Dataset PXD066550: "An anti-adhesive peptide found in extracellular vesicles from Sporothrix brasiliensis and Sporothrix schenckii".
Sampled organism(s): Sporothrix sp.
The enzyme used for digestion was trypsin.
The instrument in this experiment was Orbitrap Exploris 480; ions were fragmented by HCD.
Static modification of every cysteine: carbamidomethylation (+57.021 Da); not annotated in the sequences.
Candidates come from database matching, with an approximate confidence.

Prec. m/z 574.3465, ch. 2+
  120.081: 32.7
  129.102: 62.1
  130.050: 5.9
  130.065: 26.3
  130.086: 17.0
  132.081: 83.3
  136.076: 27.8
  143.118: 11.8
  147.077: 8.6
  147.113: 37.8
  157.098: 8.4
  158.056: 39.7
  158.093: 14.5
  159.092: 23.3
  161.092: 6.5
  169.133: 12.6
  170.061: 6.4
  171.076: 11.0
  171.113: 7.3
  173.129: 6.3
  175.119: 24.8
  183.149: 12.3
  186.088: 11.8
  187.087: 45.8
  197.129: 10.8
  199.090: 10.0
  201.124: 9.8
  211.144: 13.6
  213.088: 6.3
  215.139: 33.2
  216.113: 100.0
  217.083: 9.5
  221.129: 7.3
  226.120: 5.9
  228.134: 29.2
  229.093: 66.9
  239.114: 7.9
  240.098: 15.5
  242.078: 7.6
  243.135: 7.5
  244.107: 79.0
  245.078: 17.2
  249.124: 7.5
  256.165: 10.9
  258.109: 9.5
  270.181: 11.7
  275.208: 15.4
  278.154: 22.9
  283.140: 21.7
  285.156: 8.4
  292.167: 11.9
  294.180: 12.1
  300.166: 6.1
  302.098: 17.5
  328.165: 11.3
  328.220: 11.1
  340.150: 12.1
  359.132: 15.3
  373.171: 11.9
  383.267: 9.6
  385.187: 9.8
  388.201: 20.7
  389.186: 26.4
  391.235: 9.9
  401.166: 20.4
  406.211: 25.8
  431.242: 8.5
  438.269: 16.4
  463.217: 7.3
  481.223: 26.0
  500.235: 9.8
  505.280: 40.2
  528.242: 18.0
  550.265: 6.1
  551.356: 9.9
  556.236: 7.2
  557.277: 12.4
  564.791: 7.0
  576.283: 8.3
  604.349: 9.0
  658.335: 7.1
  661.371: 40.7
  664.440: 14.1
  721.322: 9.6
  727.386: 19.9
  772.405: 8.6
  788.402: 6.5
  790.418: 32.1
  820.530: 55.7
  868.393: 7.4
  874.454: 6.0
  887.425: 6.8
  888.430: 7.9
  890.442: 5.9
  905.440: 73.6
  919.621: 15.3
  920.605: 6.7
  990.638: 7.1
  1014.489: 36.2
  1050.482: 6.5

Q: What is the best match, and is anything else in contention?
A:
1) (carb)-NAVGVIIYKK - 90%

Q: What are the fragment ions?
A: 129.102 y1-H2O; 130.086 y1-NH3; 136.076 imm(Y); 147.113 y1; 158.056 b1; 229.093 b2; 275.208 y2; 300.166 a3; 328.165 b3; 385.187 b4; 438.269 y3; 551.356 y4; 664.440 y5; 820.530 y7; 990.638 y9

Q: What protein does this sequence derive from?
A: 60S ribosomal protein L21A (RPL21A, A0ABP0B8H9, Sporothrix eucalyptigena), residues 70 to 79; number of other genes with the same peptide: 1.

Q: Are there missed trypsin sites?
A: Uncut after K9; total 1.

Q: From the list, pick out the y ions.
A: y1, y2, y3, y4, y5, y7 and y9.